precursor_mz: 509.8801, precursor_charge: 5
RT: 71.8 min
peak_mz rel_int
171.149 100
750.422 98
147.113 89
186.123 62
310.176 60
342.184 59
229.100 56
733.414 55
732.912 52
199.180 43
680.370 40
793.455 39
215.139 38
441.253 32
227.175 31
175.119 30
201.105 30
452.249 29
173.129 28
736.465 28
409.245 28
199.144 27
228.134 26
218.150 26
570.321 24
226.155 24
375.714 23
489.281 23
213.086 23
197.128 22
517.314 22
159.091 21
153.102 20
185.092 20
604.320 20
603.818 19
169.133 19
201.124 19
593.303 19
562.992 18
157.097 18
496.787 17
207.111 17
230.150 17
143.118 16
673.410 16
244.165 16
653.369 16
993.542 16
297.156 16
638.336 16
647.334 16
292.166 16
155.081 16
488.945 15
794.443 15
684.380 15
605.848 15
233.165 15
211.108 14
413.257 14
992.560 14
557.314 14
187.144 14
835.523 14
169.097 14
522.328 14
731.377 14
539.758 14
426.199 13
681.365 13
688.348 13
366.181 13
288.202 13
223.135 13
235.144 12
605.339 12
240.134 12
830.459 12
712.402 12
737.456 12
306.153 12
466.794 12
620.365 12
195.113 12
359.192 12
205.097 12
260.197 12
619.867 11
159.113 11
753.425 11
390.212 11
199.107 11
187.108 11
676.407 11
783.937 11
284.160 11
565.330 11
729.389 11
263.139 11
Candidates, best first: {"VVQGKEPAHLM(ox)SLFGGKPMIVYK": "98%"}
PTMs: oxidation on M11; Molecular formula: C117H189N29O30S2; Calculated mass: 2544.3597 Da; Precursor error: +1.7 ppm; Share of listed intensity explained: 30%; Bond coverage: 11 of 22; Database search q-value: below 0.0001; Observed mass: 2544.364 Da; Stretches of unproven order: Q3-M11, G15-K17
Peak identities: 171.149 (a2), 750.422 (y6), 147.113 (y1), 310.176 (y2), 342.184 (int(PMI)), 441.253 (int(PMIV)), 409.245 (y3), 199.144 (b2), 570.321 (y10²⁺), 375.714 (y6²⁺), 604.320 (int(PMIVY)), 603.818 (b11²⁺), 496.787 (y9²⁺), 653.369 (y5), 647.334 (b12²⁺), 292.166 (y2-H2O), 992.560 (y9), 522.328 (y4), 390.212 (int(FGGK))

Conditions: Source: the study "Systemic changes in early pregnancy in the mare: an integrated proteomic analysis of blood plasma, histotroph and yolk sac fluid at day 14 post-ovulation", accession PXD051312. The sample was prepared from Equus caballus. For digestion, trypsin was used. Ions fragmented via HCD.